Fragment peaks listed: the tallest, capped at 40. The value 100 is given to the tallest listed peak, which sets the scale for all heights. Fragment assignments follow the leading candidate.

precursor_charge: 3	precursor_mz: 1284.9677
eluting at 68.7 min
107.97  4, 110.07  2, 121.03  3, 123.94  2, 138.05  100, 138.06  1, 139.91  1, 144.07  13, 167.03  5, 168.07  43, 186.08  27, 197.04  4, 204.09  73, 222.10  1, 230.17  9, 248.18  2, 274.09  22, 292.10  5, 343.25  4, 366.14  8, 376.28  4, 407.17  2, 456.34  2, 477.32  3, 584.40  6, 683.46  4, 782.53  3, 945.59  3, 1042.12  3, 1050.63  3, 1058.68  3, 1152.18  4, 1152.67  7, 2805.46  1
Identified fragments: 110.07 (immonium H); 138.05 (oxonium HexNAc fragment); 144.07 (oxonium HexNAc fragment); 168.07 (oxonium HexNAc-2H2O); 186.08 (oxonium HexNAc-H2O); 204.09 (oxonium HexNAc); 230.17 (tag ion); 274.09 (oxonium NeuAc-H2O); 292.10 (oxonium NeuAc); 343.25 (b1); 366.14 (oxonium HexHexNAc); 376.28 (y1); 456.34 (b2); 477.32 (y2); 584.40 (b3); 683.46 (b4); 782.53 (b5); 945.59 (b6); 1050.63 (Y0++); 1058.68 (b7); 1152.18 (Y1++); 1152.67 (Y1++ isotope)
Plausible peptides:
- (+229.16)-LLQVVYLHSNN(+1751.62)ITK(+229.16) picked at isotope +1 | 0.90
Modified residues: a TMT 6/10/11-plex tag on the N-terminus, an N-glycan of composition HexNAc4Hex4NeuAc1 on N11 and a TMT 6/10/11-plex tag on K14; Chemical formula: C158[13C]8H273N27[15N]2O73; Calculated mass: 3850.8751 Da; Bond coverage: 9 of 13; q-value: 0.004; Source protein: Biglycan (BGN, P21810); Organism: Homo sapiens; Order not fixed by the main ion series: H8-I12

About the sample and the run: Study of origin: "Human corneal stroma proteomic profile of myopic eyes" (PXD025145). The sample was sourced from Homo sapiens. Sample conditions: run type: fraction series; material: corneal stroma tissue (surgical lenticule); clinical group: myopia; tmt channels: low myopia (3 pools) and high myopia (3 pools); fraction: fraction 14. Proteins were cut into peptides with trypsin. Fragment spectra were generated by HCD and measured on Q Exactive.